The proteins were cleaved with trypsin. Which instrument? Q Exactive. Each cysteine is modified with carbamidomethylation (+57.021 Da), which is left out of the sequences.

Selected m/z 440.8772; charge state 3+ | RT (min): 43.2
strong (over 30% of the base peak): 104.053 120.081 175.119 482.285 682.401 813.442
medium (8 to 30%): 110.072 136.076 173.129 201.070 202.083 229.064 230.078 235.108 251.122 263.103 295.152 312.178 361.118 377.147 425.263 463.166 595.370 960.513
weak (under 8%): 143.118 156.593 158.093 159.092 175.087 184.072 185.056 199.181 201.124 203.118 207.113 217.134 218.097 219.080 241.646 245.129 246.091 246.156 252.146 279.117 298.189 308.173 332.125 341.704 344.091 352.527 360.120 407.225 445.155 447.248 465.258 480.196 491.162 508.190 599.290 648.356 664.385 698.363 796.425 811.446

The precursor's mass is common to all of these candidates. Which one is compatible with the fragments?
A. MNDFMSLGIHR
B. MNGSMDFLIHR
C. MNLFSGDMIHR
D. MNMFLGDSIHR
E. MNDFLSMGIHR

Option A. Counting the matched b and y ions gives 16 for A, 5 for B, 5 for C, 5 for D and 12 for E.

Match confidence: 99%
Peak assignments:
| m/z | ion |
|---|---|
| 104.053 | M immonium |
| 110.072 | H immonium |
| 120.081 | F immonium |
| 156.593 | y2²⁺ |
| 158.093 | y1-NH3 |
| 173.129 | internal-SL-CO |
| 175.119 | y1 |
| 201.070 | internal-MS-H2O |
| 201.124 | internal-SL |
| 202.083 | internal-ND-CO |
| 218.097 | a2 |
| 219.080 | internal-MS |
| 229.064 | b2-NH3 |
| 230.078 | internal-ND |
| 235.108 | internal-DF-CO |
| 241.646 | y4²⁺ |
| 246.091 | b2 |
| 251.122 | internal-FM-CO |
| 263.103 | internal-DF |
| 279.117 | internal-FM |
| 295.152 | y2-NH3 |
| 298.189 | y5²⁺ |
| 308.173 | internal-GIH |
| 312.178 | y2 |
| 341.704 | y6²⁺ |
| 344.091 | b3-NH3 |
| 361.118 | b3 |
| 377.147 | internal-NDF |
| 407.225 | y7²⁺ |
| 425.263 | y3 |
| 465.258 | y4-NH3 |
| 480.196 | a4 |
| 482.285 | y4 |
| 491.162 | b4-NH3 |
| 508.190 | b4 |
| 595.370 | y5 |
| 664.385 | y6-H2O |
| 682.401 | y6 |
| 813.442 | y7 |
| 960.513 | y8 |